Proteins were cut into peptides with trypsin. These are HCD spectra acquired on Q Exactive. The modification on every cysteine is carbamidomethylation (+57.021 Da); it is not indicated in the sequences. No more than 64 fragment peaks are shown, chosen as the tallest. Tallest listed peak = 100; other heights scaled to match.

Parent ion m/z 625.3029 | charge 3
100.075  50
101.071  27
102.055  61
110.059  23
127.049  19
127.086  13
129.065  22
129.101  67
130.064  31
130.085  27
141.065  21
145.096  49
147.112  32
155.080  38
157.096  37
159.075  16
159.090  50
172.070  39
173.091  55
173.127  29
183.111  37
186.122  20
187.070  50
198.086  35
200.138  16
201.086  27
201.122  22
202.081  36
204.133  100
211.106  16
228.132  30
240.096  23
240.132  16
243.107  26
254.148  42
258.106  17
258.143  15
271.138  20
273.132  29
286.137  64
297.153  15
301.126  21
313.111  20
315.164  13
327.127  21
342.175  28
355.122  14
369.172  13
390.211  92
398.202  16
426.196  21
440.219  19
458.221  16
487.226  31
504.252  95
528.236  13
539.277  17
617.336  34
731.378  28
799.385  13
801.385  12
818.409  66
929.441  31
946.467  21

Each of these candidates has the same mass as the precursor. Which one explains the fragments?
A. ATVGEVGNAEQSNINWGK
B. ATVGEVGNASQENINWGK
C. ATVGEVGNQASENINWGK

Choice A, ATVGEVGNAEQSNINWGK.

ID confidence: 99%
Labelled peaks: imm(Q) (101.071), imm(E) (102.055), y1-H2O (129.101), y1-NH3 (130.085), a2 (145.096), y1 (147.112), b2-H2O (155.080), internal-VG (157.096), internal-GE-CO (159.075), imm(W) (159.090), internal-GN (172.070), b2 (173.091), internal-TV-CO (173.127), internal-TV-H2O (183.111), y2-H2O (186.122), internal-GE (187.070), internal-NI-CO (200.138), internal-AE (201.086), internal-TV (201.122), internal-SN (202.081), y2 (204.133), internal-NI (228.132), internal-EQ-H2O (240.096), internal-TVG-H2O (240.132), internal-GNA (243.107), b3-H2O (254.148), internal-EQ (258.106), internal-TVG (258.143), internal-VGN (271.138), internal-NW-CO (273.132), internal-VGE (286.137), internal-SNI-H2O (297.153), internal-NW (301.126), internal-SNI (315.164), internal-NIN (342.175), y3 (390.211), b5 (458.221), y4-NH3 (487.226), y4 (504.252), b6-H2O (539.277), y5 (617.336), y6 (731.378), b9 (799.385), y7-NH3 (801.385), y7 (818.409), y8-NH3 (929.441), y8 (946.467)